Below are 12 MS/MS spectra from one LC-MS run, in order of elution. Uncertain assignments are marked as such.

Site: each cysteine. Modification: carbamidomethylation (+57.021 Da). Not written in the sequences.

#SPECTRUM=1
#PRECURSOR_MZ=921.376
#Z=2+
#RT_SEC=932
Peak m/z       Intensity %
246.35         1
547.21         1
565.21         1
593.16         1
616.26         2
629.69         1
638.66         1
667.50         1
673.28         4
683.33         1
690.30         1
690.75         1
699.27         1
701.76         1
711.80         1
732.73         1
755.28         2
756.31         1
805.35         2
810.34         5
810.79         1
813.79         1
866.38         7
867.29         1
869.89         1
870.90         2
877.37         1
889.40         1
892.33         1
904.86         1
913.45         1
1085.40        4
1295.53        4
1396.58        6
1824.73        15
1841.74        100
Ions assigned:
mz,ion
616.26,y5
673.28,y6 +G
810.34,y7 +H
1085.40,y9 +CD
1295.53,y11 +PI
1396.58,y12 +T
756.31,y13^2+ +D
547.21,b5
1841.74,prec
Sequence: WSGDTPICDHGSGHCR, 90%
Bond coverage: 7 of 15 | Neutral mass: 1840.737 Da | Stretches of unproven order: W1-G3, P6-I7, C8-D9, S12-R16

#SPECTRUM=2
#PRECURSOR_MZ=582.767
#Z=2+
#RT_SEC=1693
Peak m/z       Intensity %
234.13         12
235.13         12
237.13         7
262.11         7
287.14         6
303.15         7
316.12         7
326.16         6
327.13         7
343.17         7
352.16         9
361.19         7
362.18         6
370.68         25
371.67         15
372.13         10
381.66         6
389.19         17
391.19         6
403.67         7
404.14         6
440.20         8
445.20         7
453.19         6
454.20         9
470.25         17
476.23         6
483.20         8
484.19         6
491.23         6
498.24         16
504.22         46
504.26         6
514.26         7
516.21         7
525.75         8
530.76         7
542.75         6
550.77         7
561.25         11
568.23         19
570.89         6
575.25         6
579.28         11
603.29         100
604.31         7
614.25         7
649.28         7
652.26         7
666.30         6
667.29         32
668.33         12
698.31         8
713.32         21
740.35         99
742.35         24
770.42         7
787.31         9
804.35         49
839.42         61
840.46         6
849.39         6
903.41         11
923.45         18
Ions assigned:
mz,ion
453.19,y3 +M(+15.99)MR
667.29,y5 +VD
804.35,y6 +H
903.41,y7 +V
525.75,y8^2+ +F
262.11,b2 +NF
361.19,b3 +V
498.24,b4 +H
389.19,y3-CH4SO
504.22,y4-CH4SO
603.29,y5-CH4SO
649.28,y5-H2O
740.35,y6-CH4SO
787.31,y6-NH3
839.42,y7-CH4SO
343.17,b3-H2O
234.13,a2
470.25,a4
550.77,prec-CH4SO^2+
352.16,internal-HVD
Sequence: NFVHVDM(+15.99)MR, 60%; else NFVHVDMM(+15.99)R, 40%
Neutral mass: 1163.519 Da

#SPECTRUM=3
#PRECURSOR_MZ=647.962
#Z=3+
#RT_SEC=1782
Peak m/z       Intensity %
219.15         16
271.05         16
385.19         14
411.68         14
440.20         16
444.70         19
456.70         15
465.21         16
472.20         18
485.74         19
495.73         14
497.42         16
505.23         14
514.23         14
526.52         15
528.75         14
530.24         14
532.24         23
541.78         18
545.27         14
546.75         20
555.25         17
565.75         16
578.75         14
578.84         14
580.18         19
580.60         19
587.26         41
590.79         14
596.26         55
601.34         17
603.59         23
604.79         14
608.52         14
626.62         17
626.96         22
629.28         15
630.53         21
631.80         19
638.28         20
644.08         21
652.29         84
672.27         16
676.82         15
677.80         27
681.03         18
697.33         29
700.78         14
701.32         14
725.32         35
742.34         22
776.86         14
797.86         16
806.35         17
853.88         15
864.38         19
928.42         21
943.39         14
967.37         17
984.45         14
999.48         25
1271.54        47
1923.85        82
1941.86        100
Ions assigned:
mz,ion
505.23,y4
652.29,y5 +F
999.48,y8 +FTV
677.80,y11^2+ +HAM(+15.99)
806.35,y13^2+ +EQ
725.32,b6
943.39,b8 +AM(+15.99)
472.20,b8^2+
596.26,b10^2+ +FT
797.86,y13-NH3^2+
587.26,b10-H2O^2+
697.33,a6
626.62,prec-CH4SO^3+
1941.86,prec
626.96,prec-CH4SO^3+ isotope
Sequence: SDKEQHAM(+15.99)FTVFDENK, 90%
Bond coverage: 7 of 15 | Neutral mass: 1940.864 Da | Stretches of unproven order: S1-K3, E4-Q5, A7-M8, F9-T10, D13-K16

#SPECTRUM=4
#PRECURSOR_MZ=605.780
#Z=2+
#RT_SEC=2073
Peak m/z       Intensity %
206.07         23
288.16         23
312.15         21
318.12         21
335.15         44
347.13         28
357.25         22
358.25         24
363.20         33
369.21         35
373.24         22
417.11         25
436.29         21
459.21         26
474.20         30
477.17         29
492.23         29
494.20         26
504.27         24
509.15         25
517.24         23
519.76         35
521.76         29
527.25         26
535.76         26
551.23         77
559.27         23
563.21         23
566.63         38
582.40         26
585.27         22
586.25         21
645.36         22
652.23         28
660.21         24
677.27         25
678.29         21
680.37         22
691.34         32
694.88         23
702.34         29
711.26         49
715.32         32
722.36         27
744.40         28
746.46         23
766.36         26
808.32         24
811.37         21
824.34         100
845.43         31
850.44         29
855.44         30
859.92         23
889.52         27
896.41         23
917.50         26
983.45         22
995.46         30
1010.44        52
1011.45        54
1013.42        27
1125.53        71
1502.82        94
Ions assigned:
mz,ion
335.15,y2 +CR
551.23,y4 +TD
711.26,y5 +C
824.34,y6 +L
1010.44,y8 +SV
288.16,b3 +SIS
347.13,y5-H2O^2+
369.21,b4-H2O
1011.45,y8 isotope
Sequence: SISVLCTDCR, 99%
Bond coverage: 6 of 9 | Neutral mass: 1209.545 Da | Stretches of unproven order: S1-I2, T7-D8, C9-R10

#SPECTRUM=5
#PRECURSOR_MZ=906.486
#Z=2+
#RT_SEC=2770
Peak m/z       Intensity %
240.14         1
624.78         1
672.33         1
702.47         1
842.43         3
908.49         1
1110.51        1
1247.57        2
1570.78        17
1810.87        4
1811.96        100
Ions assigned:
mz,ion
1110.51,y9
1247.57,y10 +H
1570.78,y13 +PIL
842.43,y14^2+ +L
702.47,b6
1811.96,prec
Sequence: KLPILHDEEYALQSR, 90%
Bond coverage: 4 of 14 | Neutral mass: 1810.957 Da | Stretches of unproven order: P3-L5, D7-R15

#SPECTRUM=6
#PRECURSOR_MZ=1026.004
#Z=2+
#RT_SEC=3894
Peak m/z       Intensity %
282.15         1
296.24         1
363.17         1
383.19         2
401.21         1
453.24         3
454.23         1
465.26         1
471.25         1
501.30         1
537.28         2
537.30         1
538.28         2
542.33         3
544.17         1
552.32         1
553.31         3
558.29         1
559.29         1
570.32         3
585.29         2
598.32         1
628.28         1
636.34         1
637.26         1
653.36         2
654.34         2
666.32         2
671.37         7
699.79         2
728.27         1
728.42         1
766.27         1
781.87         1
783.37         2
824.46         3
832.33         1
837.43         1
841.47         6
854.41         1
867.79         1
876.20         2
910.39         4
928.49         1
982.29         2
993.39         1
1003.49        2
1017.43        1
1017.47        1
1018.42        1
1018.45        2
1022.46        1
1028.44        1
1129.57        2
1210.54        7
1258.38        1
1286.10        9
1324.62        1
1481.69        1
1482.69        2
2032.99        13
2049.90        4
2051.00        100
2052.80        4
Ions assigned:
mz,ion
537.28,y4
666.32,y5 +E
910.39,y7 +ED
1210.54,y10 +SNV
1481.69,y13 +TGL
471.25,b5
570.32,b6 +V
671.37,b7 +T
841.47,b9 +GL
781.87,y14-H2O^2+
383.19,b4-NH3
453.24,b5-H2O
454.23,b5-NH3
552.32,b6-H2O
653.36,b7-H2O
654.34,b7-NH3
824.46,b9-NH3
542.33,a6
2051.00,prec
1482.69,y13 isotope
Sequence: QLASAVTGLSNVEDEYAQR, 90%
Bond coverage: 7 of 18 | Neutral mass: 2049.993 Da | Stretches of unproven order: Q1-A5, G8-L9, S10-V12, E13-D14, Y16-R19

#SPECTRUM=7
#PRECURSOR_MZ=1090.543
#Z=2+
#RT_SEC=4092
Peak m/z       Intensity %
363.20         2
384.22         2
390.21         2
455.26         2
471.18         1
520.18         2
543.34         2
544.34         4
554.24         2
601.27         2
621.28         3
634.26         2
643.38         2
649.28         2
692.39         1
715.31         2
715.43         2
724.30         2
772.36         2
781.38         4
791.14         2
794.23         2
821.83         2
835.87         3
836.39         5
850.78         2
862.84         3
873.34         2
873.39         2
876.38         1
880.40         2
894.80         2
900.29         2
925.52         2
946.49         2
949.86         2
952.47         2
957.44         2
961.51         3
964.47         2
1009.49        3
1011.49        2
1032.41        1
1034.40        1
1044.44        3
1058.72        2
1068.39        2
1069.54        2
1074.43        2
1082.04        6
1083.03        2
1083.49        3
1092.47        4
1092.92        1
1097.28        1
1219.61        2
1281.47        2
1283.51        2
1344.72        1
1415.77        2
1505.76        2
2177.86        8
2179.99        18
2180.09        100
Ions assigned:
mz,ion
543.34,y5
715.43,y7 +TA
961.51,y9 +DM
1344.72,y13
1415.77,y14 +A
952.47,y19^2+
836.39,b8
1219.61,b12
876.38,b9-NH3
1082.04,prec-NH3^2+
2180.09,prec
Sequence: YITGSNEAGVNIDMTAPVTVK, 90%
Bond coverage: 6 of 20 | Neutral mass: 2179.071 Da | Stretches of unproven order: Y1-I2, T3-E7, G9-I12, D13-M14, T15-A16, P17-K21

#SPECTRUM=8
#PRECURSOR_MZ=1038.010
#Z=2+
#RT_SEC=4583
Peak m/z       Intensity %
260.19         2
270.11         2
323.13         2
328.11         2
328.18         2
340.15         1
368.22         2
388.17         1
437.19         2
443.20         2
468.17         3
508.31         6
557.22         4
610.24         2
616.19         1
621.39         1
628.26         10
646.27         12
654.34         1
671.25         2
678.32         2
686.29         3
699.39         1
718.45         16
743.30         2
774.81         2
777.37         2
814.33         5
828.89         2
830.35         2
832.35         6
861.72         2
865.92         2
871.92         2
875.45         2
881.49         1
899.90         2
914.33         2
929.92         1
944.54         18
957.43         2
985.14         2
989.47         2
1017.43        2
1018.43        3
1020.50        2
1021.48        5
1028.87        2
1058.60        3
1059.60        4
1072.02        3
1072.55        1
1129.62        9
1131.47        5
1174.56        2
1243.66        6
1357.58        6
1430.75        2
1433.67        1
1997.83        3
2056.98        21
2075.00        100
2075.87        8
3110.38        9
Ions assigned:
mz,ion
508.31,y4
621.39,y5 +L
718.45,y6 +P
944.54,y8 +PE
1058.60,y9 +N
1129.62,y10 +A
1243.66,y11 +N
646.27,b7
832.35,b8 +W
1017.43,b10 +NA
1131.47,b11 +N
1357.58,b13 +PE
270.11,b3-H2O
557.22,b6-H2O
628.26,b7-H2O
814.33,b8-H2O
2075.00,prec
Sequence: EASASEAWNANPEPLFTIK, 90%
Bond coverage: 8 of 18 | Neutral mass: 2074.005 Da | Stretches of unproven order: E1-A7, P12-E13, F16-K19

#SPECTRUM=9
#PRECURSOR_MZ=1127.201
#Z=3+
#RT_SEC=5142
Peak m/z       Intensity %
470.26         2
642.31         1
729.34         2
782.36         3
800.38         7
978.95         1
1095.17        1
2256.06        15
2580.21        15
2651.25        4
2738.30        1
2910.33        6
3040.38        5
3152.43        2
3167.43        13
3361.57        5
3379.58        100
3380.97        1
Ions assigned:
mz,ion
978.95,y16^2+
2580.21,y22
2651.25,y23 +A
2738.30,y24 +S
2910.33,y26 +GD
3167.43,y28 +QE
470.26,b4
642.31,b6 +GD
729.34,b7 +S
800.38,b8 +A
782.36,b8-H2O
3379.58,prec
Sequence: VLQEGDSAPNIADLSTEENHTLYVFGWM(+15.99)AR, 60%; else other, 40%
Neutral mass: 3378.581 Da

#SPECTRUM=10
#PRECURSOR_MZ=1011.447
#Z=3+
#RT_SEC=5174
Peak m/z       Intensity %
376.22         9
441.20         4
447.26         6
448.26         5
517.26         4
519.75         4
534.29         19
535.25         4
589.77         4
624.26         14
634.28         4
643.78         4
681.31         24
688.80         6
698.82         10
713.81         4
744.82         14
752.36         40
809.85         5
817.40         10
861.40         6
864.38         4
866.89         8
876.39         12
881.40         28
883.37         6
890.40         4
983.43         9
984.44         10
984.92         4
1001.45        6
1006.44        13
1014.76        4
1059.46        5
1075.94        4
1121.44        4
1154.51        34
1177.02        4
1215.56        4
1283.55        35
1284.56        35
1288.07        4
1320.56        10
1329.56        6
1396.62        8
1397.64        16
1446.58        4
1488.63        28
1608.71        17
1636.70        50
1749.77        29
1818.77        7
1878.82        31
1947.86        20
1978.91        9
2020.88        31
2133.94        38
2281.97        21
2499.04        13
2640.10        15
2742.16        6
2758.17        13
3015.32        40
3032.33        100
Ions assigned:
mz,ion
376.22,y3 +TQK
447.26,y4 +A
534.29,y5 +S
681.31,y6 +M(+15.99)
752.36,y7 +A
881.40,y8 +E
441.20,y8^2+
1154.51,y10 +SW
1283.55,y11 +E
1396.62,y12 +I
698.82,y12^2+
1818.77,y15 +CDF
1636.70,b14
1749.77,b15 +I
1878.82,b16 +E
983.43,b17^2+ +S
2499.04,b21
2758.17,b24 +SAT
517.26,y5-NH3
817.40,y8-CH4SO
864.38,y8-NH3
883.37,b8-H2O
809.85,b14-H2O^2+
1947.86,b17-H2O
2133.94,b18-H2O
1284.56,b22-H2O^2+
1608.71,a14
3032.33,prec
Sequence: LETDGTM(+15.99)HVTLCDFIESWEAM(+15.99)SATQK, 90%
Bond coverage: 12 of 25 | Neutral mass: 3031.319 Da | Stretches of unproven order: L1-L11, C12-F14, Q25-K26

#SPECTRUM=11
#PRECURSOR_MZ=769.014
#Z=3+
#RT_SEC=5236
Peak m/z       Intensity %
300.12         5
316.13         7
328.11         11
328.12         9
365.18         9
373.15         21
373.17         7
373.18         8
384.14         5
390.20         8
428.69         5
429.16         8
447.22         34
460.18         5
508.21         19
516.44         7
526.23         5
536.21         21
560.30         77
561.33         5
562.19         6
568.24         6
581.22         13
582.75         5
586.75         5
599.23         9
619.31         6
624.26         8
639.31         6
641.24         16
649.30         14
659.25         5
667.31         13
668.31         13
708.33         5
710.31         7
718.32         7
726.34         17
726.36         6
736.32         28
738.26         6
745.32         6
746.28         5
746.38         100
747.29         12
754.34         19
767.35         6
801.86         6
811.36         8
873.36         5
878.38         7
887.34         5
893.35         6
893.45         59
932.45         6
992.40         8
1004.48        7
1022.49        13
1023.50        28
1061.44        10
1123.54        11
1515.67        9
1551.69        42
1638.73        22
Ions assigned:
mz,ion
390.20,y3 +NEK
447.22,y4 +G
560.30,y5 +L
746.38,y6 +W
893.45,y7 +F
1022.49,y8 +E
1123.54,y9 +T
1551.69,y13
1638.73,y14 +S
667.31,b6
754.34,b7 +S
373.17,y3-NH3
365.18,y6-NH3^2+
1004.48,y8-H2O
767.35,y13-H2O^2+
316.13,b3-H2O
373.15,b4-H2O
536.21,b5-H2O
649.30,b6-H2O
736.32,b7-H2O
639.31,a6
726.34,a7
300.12,internal-SPD
429.16,internal-PDDT
659.25,internal-PDDTTE
Sequence: EGFGYLSPDDTTEFWLGNEK, 90%
Bond coverage: 9 of 19 | Neutral mass: 2304.020 Da | Stretches of unproven order: E1-L6, P8-T11, N18-K20

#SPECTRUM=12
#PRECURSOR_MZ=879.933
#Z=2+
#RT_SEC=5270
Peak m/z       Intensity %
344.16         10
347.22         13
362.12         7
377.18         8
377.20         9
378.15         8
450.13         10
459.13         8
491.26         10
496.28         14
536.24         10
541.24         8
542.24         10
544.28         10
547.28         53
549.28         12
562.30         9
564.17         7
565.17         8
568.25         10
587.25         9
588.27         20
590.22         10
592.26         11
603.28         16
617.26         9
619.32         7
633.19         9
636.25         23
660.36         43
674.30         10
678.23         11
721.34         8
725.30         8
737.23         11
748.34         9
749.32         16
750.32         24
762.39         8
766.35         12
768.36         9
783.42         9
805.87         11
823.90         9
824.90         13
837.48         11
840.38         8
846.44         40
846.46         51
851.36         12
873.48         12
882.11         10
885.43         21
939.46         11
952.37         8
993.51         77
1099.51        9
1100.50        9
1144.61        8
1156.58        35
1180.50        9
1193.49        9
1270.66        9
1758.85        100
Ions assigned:
mz,ion
377.18,y3 +SDR
547.28,y5 +GL
660.36,y6 +I
993.51,y8 +FW
1156.58,y9 +Y
766.35,b7
1099.51,b9 +FW
748.34,b7-H2O
749.32,b7-NH3
1758.85,prec
Sequence: IGGFNNYFWIGLSDR, 90%
Bond coverage: 5 of 14 | Neutral mass: 1757.851 Da | Stretches of unproven order: I1-N6, F8-W9, G11-L12, S13-R15

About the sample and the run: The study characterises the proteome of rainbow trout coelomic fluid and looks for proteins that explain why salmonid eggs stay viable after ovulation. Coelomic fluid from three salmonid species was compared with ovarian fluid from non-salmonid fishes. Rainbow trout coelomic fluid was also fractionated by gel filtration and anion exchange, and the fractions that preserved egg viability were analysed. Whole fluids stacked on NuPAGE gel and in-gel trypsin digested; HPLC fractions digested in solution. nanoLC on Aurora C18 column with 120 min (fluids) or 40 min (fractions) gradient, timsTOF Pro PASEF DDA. The peptides come from proteins digested with trypsin. The mass spectrometer was timsTOF Pro.